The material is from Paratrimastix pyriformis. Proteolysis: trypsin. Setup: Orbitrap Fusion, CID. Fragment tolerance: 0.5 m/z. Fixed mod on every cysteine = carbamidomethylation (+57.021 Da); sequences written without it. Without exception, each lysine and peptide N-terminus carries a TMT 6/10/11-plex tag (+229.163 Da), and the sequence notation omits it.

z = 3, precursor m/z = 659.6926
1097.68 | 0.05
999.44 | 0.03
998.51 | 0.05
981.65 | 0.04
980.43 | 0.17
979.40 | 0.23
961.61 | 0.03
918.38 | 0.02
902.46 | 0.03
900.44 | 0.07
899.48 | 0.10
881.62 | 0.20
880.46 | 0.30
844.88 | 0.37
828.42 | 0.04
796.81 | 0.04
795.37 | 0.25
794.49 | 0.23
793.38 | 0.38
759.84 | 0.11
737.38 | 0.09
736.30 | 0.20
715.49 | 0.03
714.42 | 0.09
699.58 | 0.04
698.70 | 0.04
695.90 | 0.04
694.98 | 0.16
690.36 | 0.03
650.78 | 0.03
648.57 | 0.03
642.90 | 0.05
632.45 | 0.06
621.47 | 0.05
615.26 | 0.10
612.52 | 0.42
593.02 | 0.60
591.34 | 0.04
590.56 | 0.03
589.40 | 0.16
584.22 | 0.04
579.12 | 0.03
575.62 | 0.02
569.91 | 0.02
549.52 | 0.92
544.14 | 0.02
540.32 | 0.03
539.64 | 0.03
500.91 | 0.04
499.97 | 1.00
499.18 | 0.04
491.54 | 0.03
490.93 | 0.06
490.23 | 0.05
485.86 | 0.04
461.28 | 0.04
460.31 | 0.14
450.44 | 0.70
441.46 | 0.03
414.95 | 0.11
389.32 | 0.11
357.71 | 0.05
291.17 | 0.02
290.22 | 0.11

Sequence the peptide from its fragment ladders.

Taking the precursor at m/z 659.6926 with its charge of 3+, we get a neutral mass of 1976.056 Da.

y ladder (C-terminus first), start = water + proton (19.018):
y2 290.22: +271.20 = possibly D + R
y3 389.32: +99.10 = V
y4 460.31: +70.99 = A
y5 589.40: +129.09 = E
y6 736.30: +146.90 = F
y7 793.38: +57.08 = G
y8 880.46: +87.08 = S
y9 979.40: +98.94 = V
From the final y ion to the whole peptide (MH+): 997.66 = an unresolved gap

The b ions, taken from the N-terminus, build up from a proton (1.007):
b(n) 615.26: +614.25 = an unresolved gap
b(n) 714.42: +99.16 = V
b(n) 828.42: +114.00 = N
b(n) 899.48: +71.06 = A
b(n) 998.51: +99.03 = V
b(n) 1097.68: +99.17 = V

Partial sequence: [gap 614.25]VNAVVSGFEAV[gap 271.20].

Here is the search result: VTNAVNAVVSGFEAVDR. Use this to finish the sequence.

614.25 = (tmt)-VTNA (calculated 614.359)
271.20 = DR (calculated 271.128)
The whole peptide comes to 1976.053 Da, against 1976.056 measured.

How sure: near certain, 99%
Assignments:
y2	290.22
y3	389.32
b6 2+	414.95
b7 2+	450.44
y4	460.31
y4 isotope	461.28
y9 2+	490.23
b8 2+	499.97
b9 2+	549.52
y5	589.40
y5 isotope	590.56
b10 2+	593.02
b11-H2O 2+	612.52
b4	615.26
b11 2+	621.47
y12 2+	632.45
b12 2+	694.98
b5	714.42
b5 isotope	715.49
y6	736.30
y6 isotope	737.38
b13 2+	759.84
y7	793.38
y7 isotope	794.49
b14 2+	795.37
b6	828.42
b15 2+	844.88
y8	880.46
y8 isotope	881.62
b7	899.48
b7 isotope	900.44
y9	979.40
y9 isotope	980.43
b8	998.51
b8 isotope	999.44
b9	1097.68